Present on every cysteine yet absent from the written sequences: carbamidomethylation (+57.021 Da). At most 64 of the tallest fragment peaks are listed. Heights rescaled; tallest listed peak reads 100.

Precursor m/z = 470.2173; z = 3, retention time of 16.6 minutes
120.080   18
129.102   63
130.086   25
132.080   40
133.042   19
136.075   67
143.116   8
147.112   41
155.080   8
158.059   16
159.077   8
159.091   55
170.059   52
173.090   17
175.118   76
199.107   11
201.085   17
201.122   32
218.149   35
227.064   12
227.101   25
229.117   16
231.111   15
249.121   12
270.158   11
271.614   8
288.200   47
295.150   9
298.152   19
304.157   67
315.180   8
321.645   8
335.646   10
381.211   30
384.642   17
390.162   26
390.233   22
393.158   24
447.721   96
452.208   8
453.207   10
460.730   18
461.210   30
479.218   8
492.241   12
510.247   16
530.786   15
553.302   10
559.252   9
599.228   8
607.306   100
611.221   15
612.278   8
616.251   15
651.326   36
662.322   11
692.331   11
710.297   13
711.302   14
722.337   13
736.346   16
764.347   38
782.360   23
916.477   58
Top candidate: WKEDQDPEYAK [firm]
Elemental formula: C63H89N15O22
Matched intensity: 42%
Bond coverage: 8 of 10
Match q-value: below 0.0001
Protein's organism: Caenorhabditis elegans
Measured neutral mass: 1407.630 Da
Peak annotations: y1 147.112, y2 218.149, y3 381.211, y4 510.247, y5 607.306, y5++ 304.157, y6 722.337, b2 315.180, b4 559.252, y1-H2O 129.102, y1-NH3 130.086, y2-NH3 201.122, y4-H2O 492.241, y5-H2O++ 295.150, b2-NH3 298.152, b4-NH3++ 271.614, b5-NH3++ 335.646, b6-NH3++ 393.158, int. PEY 390.162, immonium Y 136.075, immonium W 159.091

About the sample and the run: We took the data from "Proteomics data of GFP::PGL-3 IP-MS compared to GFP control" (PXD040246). Sample species: Caenorhabditis elegans. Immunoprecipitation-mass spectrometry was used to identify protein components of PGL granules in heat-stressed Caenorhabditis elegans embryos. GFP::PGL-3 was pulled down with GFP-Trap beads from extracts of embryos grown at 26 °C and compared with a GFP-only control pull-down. Sample details: material: embryos; treatment: heat stress (26 °C); extract: GFP-Trap immunoprecipitation. The digest was prepared with trypsin. Recorded with HCD fragmentation (instrument: Orbitrap Exploris 480).